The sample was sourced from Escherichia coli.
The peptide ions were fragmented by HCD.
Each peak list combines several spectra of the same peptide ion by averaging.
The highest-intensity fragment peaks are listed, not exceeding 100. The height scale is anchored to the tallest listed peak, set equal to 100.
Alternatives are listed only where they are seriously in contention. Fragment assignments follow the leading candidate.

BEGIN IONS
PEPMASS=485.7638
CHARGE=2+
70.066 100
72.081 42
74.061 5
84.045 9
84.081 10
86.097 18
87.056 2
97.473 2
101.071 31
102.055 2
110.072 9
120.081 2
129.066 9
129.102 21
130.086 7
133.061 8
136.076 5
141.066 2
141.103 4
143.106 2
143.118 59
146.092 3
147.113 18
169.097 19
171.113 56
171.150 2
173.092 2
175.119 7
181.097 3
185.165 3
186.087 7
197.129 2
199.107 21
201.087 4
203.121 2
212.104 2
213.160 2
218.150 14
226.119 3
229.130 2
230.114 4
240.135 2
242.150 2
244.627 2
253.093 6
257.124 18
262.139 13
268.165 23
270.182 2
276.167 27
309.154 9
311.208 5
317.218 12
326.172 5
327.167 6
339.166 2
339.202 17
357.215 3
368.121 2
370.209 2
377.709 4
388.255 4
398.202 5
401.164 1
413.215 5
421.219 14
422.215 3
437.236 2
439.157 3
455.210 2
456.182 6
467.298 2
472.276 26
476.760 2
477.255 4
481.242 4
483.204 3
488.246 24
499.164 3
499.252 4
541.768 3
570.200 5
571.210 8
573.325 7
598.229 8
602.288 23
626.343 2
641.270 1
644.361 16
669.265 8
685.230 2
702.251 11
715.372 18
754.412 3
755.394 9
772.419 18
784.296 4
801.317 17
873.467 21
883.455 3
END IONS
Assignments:
147.11: y1 +K
262.14: y2 +D
472.28: y4 +PI
573.33: y5 +T
644.36: y6 +A
772.42: y7 +Q
873.47: y8 +T
437.24: y8++
199.11: b2 +PT
327.17: b3 +Q
398.20: b4 +A
499.25: b5 +T
129.10: y1-H2O
130.09: y1-NH3
357.22: y3-H2O
754.41: y7-H2O
755.39: y7-NH3
377.71: y7-H2O++
181.10: b2-H2O
309.15: b3-H2O
481.24: b5-H2O
171.11: a2
370.21: a4
476.76: parent-H2O++
477.26: parent-NH3++
326.17: PID internal
70.07: Imm-P
74.06: Imm-T
84.05: Imm-Q-NH3
84.08: Imm-K-NH3
86.10: Imm-L/I
101.07: Imm-Q
Peptide candidates:
* PTQATPIDK: 99%
Modified residues: none
Formula: C42H71N11O15
Monoisotopic mass: 969.5131 Da
Intensity explained: 47%
Bonds covered: 7 of 8